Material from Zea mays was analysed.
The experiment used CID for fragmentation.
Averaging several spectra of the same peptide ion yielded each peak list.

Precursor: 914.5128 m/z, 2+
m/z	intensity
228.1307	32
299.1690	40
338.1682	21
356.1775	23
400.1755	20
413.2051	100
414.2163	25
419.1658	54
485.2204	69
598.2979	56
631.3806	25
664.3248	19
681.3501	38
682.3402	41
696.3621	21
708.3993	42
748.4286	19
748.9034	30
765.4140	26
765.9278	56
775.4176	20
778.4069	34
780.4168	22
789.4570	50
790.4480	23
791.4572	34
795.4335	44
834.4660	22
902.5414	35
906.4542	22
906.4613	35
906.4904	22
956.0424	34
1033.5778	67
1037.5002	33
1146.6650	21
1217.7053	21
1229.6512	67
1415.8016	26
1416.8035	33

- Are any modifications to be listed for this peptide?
  Negative.

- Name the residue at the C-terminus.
  Arginine, i.e. R.

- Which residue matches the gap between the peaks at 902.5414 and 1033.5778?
  The interval measures 131.0364 and matches methionine (M), residue mass 131.0405.

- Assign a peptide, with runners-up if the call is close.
  NLANPTALMLSAVMLLR 99%

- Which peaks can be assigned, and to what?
  413.2051 b4 | 1033.5778 y9 | 789.4570 y7 | 795.4335 b8 | 708.3993 y13^2 | 682.3402 b7 | 299.1690 b3 | 902.5414 y8 | 778.4069 b8-NH3 | 1416.8035 y13 iso1 | 228.1307 b2 | 1415.8016 y13 | 765.4140 y14^2 | 631.3806 y5 | 790.4480 y7 iso1 | 1217.7053 y11 | 1146.6650 y10 | 664.3248 b7-H2O

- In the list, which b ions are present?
  b2, b3, b4, b7 and b8.